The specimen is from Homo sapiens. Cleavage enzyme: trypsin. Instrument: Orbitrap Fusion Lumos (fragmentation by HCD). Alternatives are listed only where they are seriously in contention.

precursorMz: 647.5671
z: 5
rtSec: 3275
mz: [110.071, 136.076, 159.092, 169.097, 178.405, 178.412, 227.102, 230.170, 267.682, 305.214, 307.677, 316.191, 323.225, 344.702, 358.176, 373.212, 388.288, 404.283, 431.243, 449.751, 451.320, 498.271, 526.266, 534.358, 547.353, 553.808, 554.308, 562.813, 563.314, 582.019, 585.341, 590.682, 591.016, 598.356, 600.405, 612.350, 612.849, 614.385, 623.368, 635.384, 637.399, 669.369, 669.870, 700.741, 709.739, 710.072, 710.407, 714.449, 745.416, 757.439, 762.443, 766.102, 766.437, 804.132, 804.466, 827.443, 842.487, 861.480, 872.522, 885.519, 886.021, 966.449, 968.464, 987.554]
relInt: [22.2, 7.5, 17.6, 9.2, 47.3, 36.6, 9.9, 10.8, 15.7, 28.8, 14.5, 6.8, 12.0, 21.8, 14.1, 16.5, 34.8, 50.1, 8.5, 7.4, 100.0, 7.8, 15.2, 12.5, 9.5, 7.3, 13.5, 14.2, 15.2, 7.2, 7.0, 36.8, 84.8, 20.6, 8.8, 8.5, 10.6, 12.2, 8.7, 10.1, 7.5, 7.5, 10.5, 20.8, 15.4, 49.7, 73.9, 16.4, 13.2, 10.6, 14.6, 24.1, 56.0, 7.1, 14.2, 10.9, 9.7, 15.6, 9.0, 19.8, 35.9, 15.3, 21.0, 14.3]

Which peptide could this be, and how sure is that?
[TMTpro]-VPVNWSHVNK[TMTpro]PPYPALGGNM[Oxidation]K[TMTpro]
Estimated confidence: 0.99

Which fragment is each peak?
  110.071 immonium H
  136.076 immonium Y
  159.092 immonium W
  305.214 intact tag
  358.176 int. PPY
  404.283 b1
  451.320 y1
  526.266 int. PPYPA
  534.358 y2-64
  553.808 b7-18^2+
  554.308 y8^2+
  562.813 b7^2+
  563.314 b7^2+ 13C
  590.682 b10^3+
  598.356 y2
  600.405 b3
  612.350 b8^2+
  612.849 b8^2+ 13C
  669.369 b9^2+
  669.870 b9^2+ 13C
  709.739 b13^3+
  714.449 b4
  762.443 y5-64
  885.519 b10^2+
  886.021 b10^2+ 13C
  987.554 b6

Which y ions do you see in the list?
y1, y2 and y8.

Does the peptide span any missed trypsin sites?
Missed sites: 0.